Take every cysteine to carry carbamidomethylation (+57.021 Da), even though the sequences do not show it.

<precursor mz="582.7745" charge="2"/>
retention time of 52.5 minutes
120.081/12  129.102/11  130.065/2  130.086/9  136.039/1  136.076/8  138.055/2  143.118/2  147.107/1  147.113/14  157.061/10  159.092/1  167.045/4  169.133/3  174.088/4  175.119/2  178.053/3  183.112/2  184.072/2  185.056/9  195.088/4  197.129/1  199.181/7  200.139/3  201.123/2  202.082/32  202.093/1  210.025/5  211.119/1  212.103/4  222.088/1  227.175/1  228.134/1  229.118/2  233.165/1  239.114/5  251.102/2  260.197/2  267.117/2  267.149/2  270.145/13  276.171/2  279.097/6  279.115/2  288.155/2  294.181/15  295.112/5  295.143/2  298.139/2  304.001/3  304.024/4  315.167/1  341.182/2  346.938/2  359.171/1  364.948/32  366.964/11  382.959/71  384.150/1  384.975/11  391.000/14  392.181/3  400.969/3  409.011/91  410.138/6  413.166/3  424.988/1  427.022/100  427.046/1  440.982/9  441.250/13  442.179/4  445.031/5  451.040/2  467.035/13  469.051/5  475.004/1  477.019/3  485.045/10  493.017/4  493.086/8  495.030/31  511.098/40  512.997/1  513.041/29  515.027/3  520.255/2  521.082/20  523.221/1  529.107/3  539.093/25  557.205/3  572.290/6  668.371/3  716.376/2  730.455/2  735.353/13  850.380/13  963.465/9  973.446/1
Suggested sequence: SNLDYMFFK
Certainty: high
PTMs: none | Molecular formula: C55H77N11O15S | Calculated mass: 1163.5321 Da | Precursor error: +2.0 ppm | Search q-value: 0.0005 | Protein's organism: Homo sapiens | Cleavage: one end was not made by the enzyme | Order taken from the database: S1-N2
Annotated peaks: y1 at 147.113 | y2 at 294.181 | y3 at 441.250 | y4 at 572.290 | y5 at 735.353 | y6 at 850.380 | y7 at 963.465 | b2 at 202.082 | b3 at 315.167 | y1-H2O at 129.102 | y1-NH3 at 130.086 | y2-H2O at 276.171 | b2-H2O at 184.072 | b2-NH3 at 185.056 | b3-NH3 at 298.139 | b4-NH3 at 413.166 | a2 at 174.088 | imm F at 120.081 | imm Y at 136.076

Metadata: Derived from Homo sapiens. Recorded for this sample: material: oocyte (single cell); time: metaphase II; treatment: in vitro maturation. The protease used was trypsin. Fragment spectra were generated by HCD and measured on Q Exactive HF.